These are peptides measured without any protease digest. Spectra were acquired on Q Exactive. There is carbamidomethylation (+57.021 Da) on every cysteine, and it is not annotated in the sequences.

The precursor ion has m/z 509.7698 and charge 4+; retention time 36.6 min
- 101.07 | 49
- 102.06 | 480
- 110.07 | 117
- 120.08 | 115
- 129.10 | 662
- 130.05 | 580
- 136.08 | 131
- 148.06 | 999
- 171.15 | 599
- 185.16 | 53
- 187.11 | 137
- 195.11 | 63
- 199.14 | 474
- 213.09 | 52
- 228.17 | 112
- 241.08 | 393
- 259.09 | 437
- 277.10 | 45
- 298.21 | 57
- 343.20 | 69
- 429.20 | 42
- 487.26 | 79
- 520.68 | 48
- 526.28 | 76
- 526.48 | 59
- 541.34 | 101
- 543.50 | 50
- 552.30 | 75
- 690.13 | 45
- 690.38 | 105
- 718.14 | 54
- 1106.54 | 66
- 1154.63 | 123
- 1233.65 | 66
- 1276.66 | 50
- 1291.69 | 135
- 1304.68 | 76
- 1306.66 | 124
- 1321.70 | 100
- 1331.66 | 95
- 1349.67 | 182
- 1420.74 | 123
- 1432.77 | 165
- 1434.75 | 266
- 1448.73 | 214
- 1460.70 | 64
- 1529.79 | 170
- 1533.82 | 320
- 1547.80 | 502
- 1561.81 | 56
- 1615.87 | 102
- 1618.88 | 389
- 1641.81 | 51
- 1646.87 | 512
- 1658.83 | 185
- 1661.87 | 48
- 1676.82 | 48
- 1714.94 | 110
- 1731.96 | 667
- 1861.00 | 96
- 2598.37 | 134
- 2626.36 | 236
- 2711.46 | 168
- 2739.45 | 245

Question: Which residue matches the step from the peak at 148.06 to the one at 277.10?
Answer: It works out to 129.04, which fits glutamate (E) (residue mass 129.04).

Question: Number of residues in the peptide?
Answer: Its length is 18 residues.

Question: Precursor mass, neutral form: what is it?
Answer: 2035.050 Da. Working: subtract the proton mass 1.00728 from the m/z, then multiply by 4.

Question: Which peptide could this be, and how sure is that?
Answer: {"VVVKDYGKESQAKDVIEE": "very strong, 99%"}

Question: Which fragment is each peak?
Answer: 101.07 (immonium Q), 102.06 (immonium E), 130.05 (y(1)-H2O), 136.08 (immonium Y), 148.06 (y(1)), 171.15 (a(2)), 199.14 (b(2)), 228.17 (internal-VK), 259.09 (y(2)-H2O), 277.10 (y(2)), 298.21 (b(3)), 343.20 (internal-VKD), 541.34 (b(5)), 1233.65 (b(11)), 1304.68 (b(12)), 1432.77 (b(13)), 1529.79 (b(14)-H2O), 1547.80 (b(14)), 1618.88 (a(15)), 1646.87 (b(15))

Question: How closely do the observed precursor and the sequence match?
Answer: The error is +1.3 ppm relative to the theoretical m/z of 509.7691.